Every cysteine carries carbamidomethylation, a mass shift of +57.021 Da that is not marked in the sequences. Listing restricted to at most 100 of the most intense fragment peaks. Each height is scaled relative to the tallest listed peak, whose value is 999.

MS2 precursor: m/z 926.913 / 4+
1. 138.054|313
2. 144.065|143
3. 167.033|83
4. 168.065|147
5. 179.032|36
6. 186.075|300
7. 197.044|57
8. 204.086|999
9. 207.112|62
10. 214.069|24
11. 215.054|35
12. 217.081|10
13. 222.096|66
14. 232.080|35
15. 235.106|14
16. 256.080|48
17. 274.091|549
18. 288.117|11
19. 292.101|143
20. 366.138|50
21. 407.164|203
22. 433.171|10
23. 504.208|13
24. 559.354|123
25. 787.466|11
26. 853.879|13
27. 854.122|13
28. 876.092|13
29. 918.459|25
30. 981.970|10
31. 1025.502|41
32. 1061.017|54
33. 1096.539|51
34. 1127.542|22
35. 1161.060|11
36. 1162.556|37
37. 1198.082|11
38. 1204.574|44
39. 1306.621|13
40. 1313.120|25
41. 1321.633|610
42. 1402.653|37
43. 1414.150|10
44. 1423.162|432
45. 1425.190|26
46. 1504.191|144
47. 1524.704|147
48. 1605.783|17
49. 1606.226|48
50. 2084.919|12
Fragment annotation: no ion series assigned
Proposed sequence: not identified
Neutral mass: 3703.623 Da

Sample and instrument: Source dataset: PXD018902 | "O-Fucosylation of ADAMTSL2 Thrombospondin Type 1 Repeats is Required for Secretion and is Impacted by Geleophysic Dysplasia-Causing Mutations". The analysed material came from Mus musculus. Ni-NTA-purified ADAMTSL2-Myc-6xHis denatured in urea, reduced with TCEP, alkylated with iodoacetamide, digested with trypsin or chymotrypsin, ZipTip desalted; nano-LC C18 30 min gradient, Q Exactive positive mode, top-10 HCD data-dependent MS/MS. Experimental condition: strain: HEK293T (expression host); material: purified recombinant ADAMTSL2-Myc-6xHis protein. Proteolysis: chymotrypsin. Fragmentation by HCD; spectra measured on Q Exactive.